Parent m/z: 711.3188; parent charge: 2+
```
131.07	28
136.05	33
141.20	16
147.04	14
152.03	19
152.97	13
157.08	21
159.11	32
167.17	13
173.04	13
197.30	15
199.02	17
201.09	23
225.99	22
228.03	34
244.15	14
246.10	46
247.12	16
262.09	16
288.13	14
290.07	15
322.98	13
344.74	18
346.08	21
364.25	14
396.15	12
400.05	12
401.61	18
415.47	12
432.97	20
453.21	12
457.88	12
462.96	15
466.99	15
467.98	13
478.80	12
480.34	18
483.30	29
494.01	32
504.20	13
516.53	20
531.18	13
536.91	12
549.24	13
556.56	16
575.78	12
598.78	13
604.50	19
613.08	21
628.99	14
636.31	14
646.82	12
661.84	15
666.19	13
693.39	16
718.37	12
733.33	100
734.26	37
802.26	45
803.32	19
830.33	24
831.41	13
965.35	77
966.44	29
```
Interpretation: SASLYS(ph)PSSTVSR [99%]
Molecular formula: C56H93N16O25P; Theoretical neutral mass: 1420.6235 Da; Precursor error: -0.3 ppm; Backbone bonds with an ion: 6 of 12; Species: Mus musculus; Observed mass: 1420.623 Da
Peaks accounted for:
```
131.07	28 a2+
136.05	33 imm. Y
141.20	16 b2-H2O+
147.04	14 unassigned
152.03	19 unassigned
152.97	13 unassigned
157.08	21 y1-H2O+
159.11	32 b2+
167.17	13 unassigned
173.04	13 unassigned
197.30	15 unassigned
199.02	17 unassigned
201.09	23 unassigned
225.99	22 unassigned
228.03	34 b3-H2O+
244.15	14 y2-H2O+
246.10	46 b3+
247.12	16 unassigned
262.09	16 y2+
288.13	14 unassigned
290.07	15 unassigned
322.98	13 unassigned
344.74	18 unassigned
346.08	21 unassigned
364.25	14 unassigned
396.15	12 unassigned
400.05	12 unassigned
401.61	18 unassigned
415.47	12 unassigned
432.97	20 unassigned
453.21	12 unassigned
457.88	12 unassigned
462.96	15 unassigned
466.99	15 unassigned
467.98	13 unassigned
478.80	12 unassigned
480.34	18 unassigned
483.30	29 unassigned
494.01	32 unassigned
504.20	13 b5-H2O+
516.53	20 unassigned
531.18	13 unassigned
536.91	12 unassigned
549.24	13 y5+
556.56	16 unassigned
575.78	12 unassigned
598.78	13 unassigned
604.50	19 unassigned
613.08	21 unassigned
628.99	14 unassigned
636.31	14 y6+
646.82	12 unassigned
661.84	15 unassigned
666.19	13 unassigned
693.39	16 unassigned
718.37	12 unassigned
733.33	100 y7+
734.26	37 y7+ isotope
802.26	45 y8-H3PO4+
803.32	19 y8-H3PO4+ isotope
830.33	24 unassigned
831.41	13 unassigned
965.35	77 y9-H3PO4+
966.44	29 y9-H3PO4+ isotope
```

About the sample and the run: The material is from Mus musculus. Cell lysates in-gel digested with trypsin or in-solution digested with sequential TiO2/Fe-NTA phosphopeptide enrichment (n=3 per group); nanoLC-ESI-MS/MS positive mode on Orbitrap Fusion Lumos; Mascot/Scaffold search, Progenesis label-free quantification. The sample: material: endothelial cells; extract: phosphopeptide enrichment, Fe-NTA. Spectrometer: Orbitrap Fusion Lumos. Fragment m/z values are accurate only to about 0.5.